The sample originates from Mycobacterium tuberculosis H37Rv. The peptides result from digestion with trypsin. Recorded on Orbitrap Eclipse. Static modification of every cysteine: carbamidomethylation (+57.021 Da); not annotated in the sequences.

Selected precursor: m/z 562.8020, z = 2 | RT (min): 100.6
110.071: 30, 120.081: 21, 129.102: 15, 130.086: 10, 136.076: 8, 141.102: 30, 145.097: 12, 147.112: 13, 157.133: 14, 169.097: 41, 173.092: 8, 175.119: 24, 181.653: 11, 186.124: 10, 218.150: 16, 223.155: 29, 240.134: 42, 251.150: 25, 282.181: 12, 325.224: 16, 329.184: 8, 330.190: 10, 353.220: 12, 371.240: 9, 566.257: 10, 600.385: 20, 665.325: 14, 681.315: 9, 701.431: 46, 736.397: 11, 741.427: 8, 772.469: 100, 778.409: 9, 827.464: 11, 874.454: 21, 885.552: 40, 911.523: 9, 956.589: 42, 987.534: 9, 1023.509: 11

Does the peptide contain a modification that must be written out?
The answer is no.

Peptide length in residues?
Its length is 10 residues.

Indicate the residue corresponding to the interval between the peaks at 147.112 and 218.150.
They sit 71.038 apart, and that matches alanine (A) (residue mass 71.037).

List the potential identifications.
HLGEEVLEAK
Estimated confidence: 0.99

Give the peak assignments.
imm. H 110.071, a2 223.155, b2 251.150, y8 874.454, y2 218.150, y1-H2O 129.102, b6 665.325, y1 147.112, y1-NH3 130.086, b5 566.257, b7 778.409, y9 987.534, y3-H2O 329.184
Looks chimeric with: APAIATGLALAR, charge 2, m/z 562.84; its peaks: b2 169.097, y1 175.119, b3 240.134, b4 353.220, y6 600.385, y7 701.431, y8 772.469, y9 885.552, y10 956.589